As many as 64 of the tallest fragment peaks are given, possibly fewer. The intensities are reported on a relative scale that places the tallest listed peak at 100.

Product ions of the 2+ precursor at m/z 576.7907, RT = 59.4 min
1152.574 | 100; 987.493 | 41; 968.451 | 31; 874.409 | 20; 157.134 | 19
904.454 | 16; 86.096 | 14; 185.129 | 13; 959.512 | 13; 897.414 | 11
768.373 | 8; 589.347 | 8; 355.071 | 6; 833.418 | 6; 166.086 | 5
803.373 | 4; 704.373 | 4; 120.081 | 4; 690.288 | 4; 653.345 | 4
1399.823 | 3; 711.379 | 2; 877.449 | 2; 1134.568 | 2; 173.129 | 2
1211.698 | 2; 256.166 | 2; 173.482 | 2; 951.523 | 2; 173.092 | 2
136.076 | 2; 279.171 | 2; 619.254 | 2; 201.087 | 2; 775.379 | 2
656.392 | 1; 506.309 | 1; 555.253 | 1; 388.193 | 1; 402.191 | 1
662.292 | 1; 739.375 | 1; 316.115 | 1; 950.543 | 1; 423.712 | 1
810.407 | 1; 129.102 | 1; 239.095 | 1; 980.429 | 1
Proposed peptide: ALAEDM[Oxidation]RAIF (99%)
Modified residues: oxidation on M6; Calculated monoisotopic mass: 1151.5645 Da; Intensity explained: 85%; Backbone bonds with an ion: 8 of 9; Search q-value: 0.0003; Order not shown by the fragments: A1-L2
Explained peaks: parent at 1152.57 | b9 at 987.49 | y8 at 968.45 | b8 at 874.41 | a2 at 157.13 | y8-CH4SO at 904.45 | L/I immonium at 86.10 | b2 at 185.13 | y7 at 897.41 | y6 at 768.37 | y5-CH4SO at 589.35 | y7-CH4SO at 833.42 | y1 at 166.09 | b7 at 803.37 | y6-CH4SO at 704.37 | F immonium at 120.08 | y5 at 653.35 | b3 at 256.17 | internal-AE-CO at 173.09 | y2 at 279.17 | internal-AE at 201.09 | a7 at 775.38 | y4 at 506.31 | b7^2+ at 402.19 | b7-CH4SO at 739.38 | internal-AED at 316.12 | b8-CH4SO at 810.41

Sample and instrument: In terms of species, the sample is from Homo sapiens. Sample details: run type: fraction series; strain: SK-N-MC expressing HLA-A*02:01; material: cells; health: Ewing sarcoma; treatment: untreated; extract: HLA class I peptides (bb7.2 immunoprecipitation); fraction: 1. The peptides were measured without protease digestion. Mass spectrometer: Orbitrap Fusion.